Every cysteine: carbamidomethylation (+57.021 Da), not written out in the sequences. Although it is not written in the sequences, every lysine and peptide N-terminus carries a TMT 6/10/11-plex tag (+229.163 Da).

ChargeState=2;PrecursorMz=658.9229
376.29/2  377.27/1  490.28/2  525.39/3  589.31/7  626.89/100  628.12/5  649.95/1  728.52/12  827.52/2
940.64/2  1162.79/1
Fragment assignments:
376.29  y1 +K
728.52  y5
827.52  y6 +V
940.64  y7 +I
490.28  b2 +M[+15.9949]I
589.31  b3 +V
Likeliest peptide: M[+15.9949]IVPAALK
P(correct): 99%
Other candidates: none in contention
Mods: oxidation on M1; Molecular formula: C55[13C]8H111N11[15N]2O14S; Calculated mass: 1315.8303 Da; Intensity explained: 19%; Cleavages seen: 4 of 7; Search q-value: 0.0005; Source protein: 60S ribosomal protein L13a (PAPYR_5686, A0ABQ8UI61); Residues: 134-141; Taxon: Paratrimastix pyriformis

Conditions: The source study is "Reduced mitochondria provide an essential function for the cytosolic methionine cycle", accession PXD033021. Source organism: Paratrimastix pyriformis. The proteins underwent trypsin digestion. Mass spectrometer Orbitrap Fusion, fragmentation CID. Fragments were measured at unit resolution, so match them within 0.5 m/z.